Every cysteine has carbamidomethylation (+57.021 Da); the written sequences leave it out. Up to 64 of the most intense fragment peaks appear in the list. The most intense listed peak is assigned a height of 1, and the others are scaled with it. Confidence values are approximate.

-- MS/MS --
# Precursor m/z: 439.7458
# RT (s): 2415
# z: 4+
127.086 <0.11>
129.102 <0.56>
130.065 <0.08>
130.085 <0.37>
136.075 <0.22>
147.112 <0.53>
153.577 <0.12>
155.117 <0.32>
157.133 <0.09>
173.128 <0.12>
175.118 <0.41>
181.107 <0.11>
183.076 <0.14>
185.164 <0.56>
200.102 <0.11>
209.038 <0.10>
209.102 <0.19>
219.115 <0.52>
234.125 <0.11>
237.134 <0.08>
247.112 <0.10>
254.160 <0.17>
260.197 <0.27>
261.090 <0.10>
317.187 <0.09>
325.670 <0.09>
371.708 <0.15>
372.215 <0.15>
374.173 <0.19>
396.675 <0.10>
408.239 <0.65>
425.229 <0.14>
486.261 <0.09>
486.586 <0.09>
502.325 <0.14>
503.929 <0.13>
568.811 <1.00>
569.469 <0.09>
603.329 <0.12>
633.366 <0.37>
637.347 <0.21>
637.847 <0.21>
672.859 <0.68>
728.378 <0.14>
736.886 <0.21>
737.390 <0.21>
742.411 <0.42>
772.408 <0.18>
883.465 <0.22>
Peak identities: 175.118: y1, 883.465: y7, 568.811: y9++, 637.347: y10++, 425.229: y10+++, 672.859: y11++, 736.886: y12++, 772.408: y13++, 728.378: y12-NH3++, 603.329: b6-NH3, 185.164: a2, 136.075: immonium Y, 637.847: y10++ isotope, 737.390: y12++ isotope
Peptide: LVAQAHPRPFTYSIR
Chance of being right: 0.99
Modified residues: none
Molecular formula: C81H126N24O20
Calculated mass: 1754.9580 Da
Error: -2.2 ppm
Explained intensity: 39%
Bonds covered: 7 of 14
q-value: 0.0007
From protein: Peptidase M48 domain-containing protein (NITMOv2_1069, A0A0K2G986)
Residues: 95-109
Species: Nitrospira moscoviensis
Observed mass: 1754.954 Da

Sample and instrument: Material from Nitrospira moscoviensis was analysed. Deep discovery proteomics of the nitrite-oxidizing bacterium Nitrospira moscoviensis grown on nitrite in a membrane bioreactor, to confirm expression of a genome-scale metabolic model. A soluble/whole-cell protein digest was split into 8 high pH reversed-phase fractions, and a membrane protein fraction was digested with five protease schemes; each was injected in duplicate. Conditions of this sample: run type: fraction series; strain: M-1; genome: NZ_CP011801.1; material: cells; medium: NOB mineral salts medium with nitrite; setting: membrane bioreactor, steady state; extract: soluble protein fraction, high pH reversed-phase fractionated; fraction: high pH fraction 6. The protein sample was treated with trypsin for digestion. Spectra from Q Exactive.